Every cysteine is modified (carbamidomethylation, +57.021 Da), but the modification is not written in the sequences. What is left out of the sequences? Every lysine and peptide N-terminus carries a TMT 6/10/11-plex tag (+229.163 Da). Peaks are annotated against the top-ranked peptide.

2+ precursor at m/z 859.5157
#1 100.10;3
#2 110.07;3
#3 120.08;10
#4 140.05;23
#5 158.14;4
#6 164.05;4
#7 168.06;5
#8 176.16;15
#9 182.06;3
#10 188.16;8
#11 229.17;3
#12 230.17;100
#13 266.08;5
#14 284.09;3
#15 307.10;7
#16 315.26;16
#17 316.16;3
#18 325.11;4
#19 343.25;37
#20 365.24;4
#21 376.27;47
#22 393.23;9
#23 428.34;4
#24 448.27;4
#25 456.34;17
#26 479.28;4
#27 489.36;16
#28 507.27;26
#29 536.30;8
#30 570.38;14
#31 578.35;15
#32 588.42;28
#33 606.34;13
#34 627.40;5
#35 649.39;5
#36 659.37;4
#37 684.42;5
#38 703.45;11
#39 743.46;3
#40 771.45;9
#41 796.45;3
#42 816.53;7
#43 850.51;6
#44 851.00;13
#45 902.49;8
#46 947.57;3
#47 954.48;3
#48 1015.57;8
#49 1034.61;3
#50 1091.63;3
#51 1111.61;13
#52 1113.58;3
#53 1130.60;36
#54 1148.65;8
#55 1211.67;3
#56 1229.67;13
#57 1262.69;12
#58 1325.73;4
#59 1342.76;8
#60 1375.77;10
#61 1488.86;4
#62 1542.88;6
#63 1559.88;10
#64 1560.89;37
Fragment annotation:
tag ion	230.17
a1	315.26
b1	343.25
y1	376.27
a2	428.34
b2	456.34
y2	489.36
b3	570.38
y3	588.42
b4	627.40
b5	684.42
y4	703.45
a6	743.46
b6	771.45
y5	816.53
precursor-18^2	850.51
precursor-17^2	851.00
b7	902.49
y6	947.57
b8	1015.57
y7	1034.61
y8	1091.63
b9-17	1113.58
b9	1130.60
y9	1148.65
b10	1229.67
y10	1262.69
b11-17	1325.73
b11	1342.76
y11	1375.77
Interpretation: LLNGGSMLDVIK
Confidence in the match: 99%
Modifications: only the fixed ones; Formula: C71[13C]8H138N16[15N]2O21S; Monoisotopic mass: 1717.0214 Da; Intensity explained: 63%; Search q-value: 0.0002; Source protein: non-specific serine/threonine protein kinase (NEMVEDRAFT_v1g130600, A7ST31); Taxon: Nematostella vectensis; Neutral mass: 1717.017 Da; Residues whose order the peaks leave open: none

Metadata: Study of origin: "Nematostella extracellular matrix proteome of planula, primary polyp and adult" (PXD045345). The sample material stems from Nematostella vectensis. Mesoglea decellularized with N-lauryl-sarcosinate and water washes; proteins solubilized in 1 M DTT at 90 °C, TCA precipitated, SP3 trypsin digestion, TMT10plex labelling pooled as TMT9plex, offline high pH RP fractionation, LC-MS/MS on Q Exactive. The sample: material: decellularized mesoglea (extracellular matrix). Digestion was done with trypsin. Spectra from Q Exactive.